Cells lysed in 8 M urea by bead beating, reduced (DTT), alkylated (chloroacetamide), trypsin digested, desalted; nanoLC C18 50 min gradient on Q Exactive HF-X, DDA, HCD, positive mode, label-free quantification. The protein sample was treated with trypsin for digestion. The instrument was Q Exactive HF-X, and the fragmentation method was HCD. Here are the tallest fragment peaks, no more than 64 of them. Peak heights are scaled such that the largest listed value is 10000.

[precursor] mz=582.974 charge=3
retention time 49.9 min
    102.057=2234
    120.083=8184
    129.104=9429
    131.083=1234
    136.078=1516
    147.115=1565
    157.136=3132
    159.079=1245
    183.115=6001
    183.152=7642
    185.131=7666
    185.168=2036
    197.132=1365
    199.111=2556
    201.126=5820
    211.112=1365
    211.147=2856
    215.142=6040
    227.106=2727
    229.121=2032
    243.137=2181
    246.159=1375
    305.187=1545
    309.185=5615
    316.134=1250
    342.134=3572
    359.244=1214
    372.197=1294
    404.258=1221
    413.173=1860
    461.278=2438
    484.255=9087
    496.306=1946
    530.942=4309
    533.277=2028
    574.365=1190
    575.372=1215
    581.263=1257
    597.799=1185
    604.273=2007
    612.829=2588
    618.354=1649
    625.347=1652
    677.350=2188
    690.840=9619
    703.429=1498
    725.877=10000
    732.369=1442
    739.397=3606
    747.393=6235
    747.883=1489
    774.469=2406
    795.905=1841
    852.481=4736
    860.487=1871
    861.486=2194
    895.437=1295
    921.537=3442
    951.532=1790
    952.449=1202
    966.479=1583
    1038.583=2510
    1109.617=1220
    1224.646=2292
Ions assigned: {"604.273": "y_5+", "732.369": "y_6+", "895.437": "y_7+", "966.479": "y_8+", "533.277": "y_9++", "597.799": "y_10++", "690.840": "y_11++", "747.393": "y_12++", "795.905": "y_13++", "530.942": "y_13+++", "852.481": "b_8+", "129.104": "a_2+", "102.057": "imm(E)", "136.078": "imm(Y)"}
Top hit: GVPIWEVAYKEENGR (confidence 99%)
Modified residues: none; Calculated monoisotopic mass: 1745.8737 Da; Intensity explained: 25%; Bond coverage: 9 of 14; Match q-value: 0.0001; Source protein: DUF5590 domain-containing protein (RAK27_17655, A0AAW9K3X5); Residues: 124-138; Neutral mass: 1745.900 Da; Order not shown by the fragments: G1-V2, E11-R15
Looks chimeric with: LAIPEDASVLNEHLAR (3+), giving b_2+ 185.131, y_2+ 246.159, y_3+ 359.244, y_4+ 496.306, y_5+ 625.347, y_6+ 739.397, y_9+ 1038.583, y_10+ 1109.617, y_11+ 1224.646